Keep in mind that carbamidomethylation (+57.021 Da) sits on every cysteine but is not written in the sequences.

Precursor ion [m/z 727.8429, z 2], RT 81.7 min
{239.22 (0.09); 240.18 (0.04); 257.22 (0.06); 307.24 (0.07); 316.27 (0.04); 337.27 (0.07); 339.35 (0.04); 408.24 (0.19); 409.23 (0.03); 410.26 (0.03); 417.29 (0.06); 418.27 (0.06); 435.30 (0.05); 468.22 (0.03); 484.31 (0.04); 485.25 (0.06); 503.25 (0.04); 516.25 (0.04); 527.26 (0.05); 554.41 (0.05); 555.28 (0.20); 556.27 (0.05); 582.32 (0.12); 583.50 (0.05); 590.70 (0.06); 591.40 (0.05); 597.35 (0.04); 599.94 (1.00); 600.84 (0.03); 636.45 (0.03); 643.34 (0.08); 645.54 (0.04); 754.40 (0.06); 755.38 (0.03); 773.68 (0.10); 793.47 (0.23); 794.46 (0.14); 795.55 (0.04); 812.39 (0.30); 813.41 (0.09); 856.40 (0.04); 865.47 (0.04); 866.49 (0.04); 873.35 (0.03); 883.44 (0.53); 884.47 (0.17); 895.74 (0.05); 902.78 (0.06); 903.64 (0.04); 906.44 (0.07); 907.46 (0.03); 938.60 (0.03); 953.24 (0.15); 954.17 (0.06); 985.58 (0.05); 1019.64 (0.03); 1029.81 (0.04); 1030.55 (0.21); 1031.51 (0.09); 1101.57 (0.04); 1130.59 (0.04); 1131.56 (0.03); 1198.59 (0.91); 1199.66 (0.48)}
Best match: QQPAFAETFQCK
ID confidence: near certain, 99%
Molecular formula: C64H95N17O20S; Calculated monoisotopic mass: 1453.6660 Da; Mass error: +3.6 ppm; Share of listed intensity explained: 74%; Bond coverage: 8 of 11; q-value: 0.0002; From protein: Metallopeptidase (B9G79_01765, A0A1Z3N4I4); Taxon: Bdellovibrio bacteriovorus; Precursor neutral mass: 1453.671 Da
Marked peaks:
{239.22 (0.09) (b2-H2O); 240.18 (0.04) (?); 257.22 (0.06) (b2); 307.24 (0.07) (y2); 316.27 (0.04) (?); 337.27 (0.07) (b3-NH3); 339.35 (0.04) (?); 408.24 (0.19) (b4-NH3); 409.23 (0.03) (b4-NH3 M+1); 410.26 (0.03) (?); 417.29 (0.06) (y3-H2O); 418.27 (0.06) (y3-NH3); 435.30 (0.05) (y3); 468.22 (0.03) (?); 484.31 (0.04) (?); 485.25 (0.06) (?); 503.25 (0.04) (?); 516.25 (0.04) (?); 527.26 (0.05) (?); 554.41 (0.05) (b5-H2O); 555.28 (0.20) (b5-NH3); 556.27 (0.05) (b5-NH3 M+1); 582.32 (0.12) (y4); 583.50 (0.05) (y4 M+1); 590.70 (0.06) (?); 591.40 (0.05) (?); 597.35 (0.04) (?); 599.94 (1.00) (y10(2+)); 600.84 (0.03) (?); 636.45 (0.03) (?); 643.34 (0.08) (b6); 645.54 (0.04) (?); 754.40 (0.06) (b7-H2O); 755.38 (0.03) (?); 773.68 (0.10) (?); 793.47 (0.23) (?); 794.46 (0.14) (?); 795.55 (0.04) (?); 812.39 (0.30) (y6); 813.41 (0.09) (y6 M+1); 856.40 (0.04) (b8-NH3); 865.47 (0.04) (y7-H2O); 866.49 (0.04) (?); 873.35 (0.03) (b8); 883.44 (0.53) (y7); 884.47 (0.17) (y7 M+1); 895.74 (0.05) (?); 902.78 (0.06) (?); 903.64 (0.04) (?); 906.44 (0.07) (?); 907.46 (0.03) (?); 938.60 (0.03) (?); 953.24 (0.15) (?); 954.17 (0.06) (?); 985.58 (0.05) (?); 1019.64 (0.03) (?); 1029.81 (0.04) (?); 1030.55 (0.21) (y8); 1031.51 (0.09) (y8 M+1); 1101.57 (0.04) (y9); 1130.59 (0.04) (b10-H2O); 1131.56 (0.03) (?); 1198.59 (0.91) (y10); 1199.66 (0.48) (y10 M+1)}

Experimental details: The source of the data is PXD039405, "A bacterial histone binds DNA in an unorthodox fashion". Sample details: organism: Bdellovibrio bacteriovorus; material: cells; extract: sucrose gradient top fraction (soluble cytosolic proteins); method: LTQ Orbitrap Velos, CID, 120 min stepped gradient. The proteins underwent trypsin digestion. Precursors were fragmented using CID. The fragment scans are low resolution (about ±0.5 m/z).